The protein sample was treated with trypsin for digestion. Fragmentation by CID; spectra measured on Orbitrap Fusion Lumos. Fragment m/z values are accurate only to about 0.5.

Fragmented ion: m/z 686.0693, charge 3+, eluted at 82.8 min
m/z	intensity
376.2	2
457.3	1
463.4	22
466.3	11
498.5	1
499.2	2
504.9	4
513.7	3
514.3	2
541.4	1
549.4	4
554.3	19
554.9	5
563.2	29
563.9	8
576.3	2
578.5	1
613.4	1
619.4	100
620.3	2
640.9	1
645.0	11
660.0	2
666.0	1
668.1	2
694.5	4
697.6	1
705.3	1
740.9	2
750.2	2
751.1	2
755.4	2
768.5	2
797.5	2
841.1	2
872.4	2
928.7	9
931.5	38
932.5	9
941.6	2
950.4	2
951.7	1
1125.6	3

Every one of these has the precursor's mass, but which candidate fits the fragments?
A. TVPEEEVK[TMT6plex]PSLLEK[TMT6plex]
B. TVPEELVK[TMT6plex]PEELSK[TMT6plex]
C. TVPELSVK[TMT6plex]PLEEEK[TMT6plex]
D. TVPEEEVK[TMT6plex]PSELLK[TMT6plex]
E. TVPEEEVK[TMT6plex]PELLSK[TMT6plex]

It's B: TVPEELVK[TMT6plex]PEELSK[TMT6plex].

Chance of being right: 99%
Annotated peaks:
  376.2 y1
  463.4 y2
  576.3 y3
  931.5 y6
  466.3 y6++
  645.0 y7++
  694.5 y8++
  928.7 y12++
  619.4 y12+++
  1125.6 b8
  563.2 b8++
  797.5 b12++
  841.1 b13++
  554.3 b8-H2O++
  932.5 y6 isotope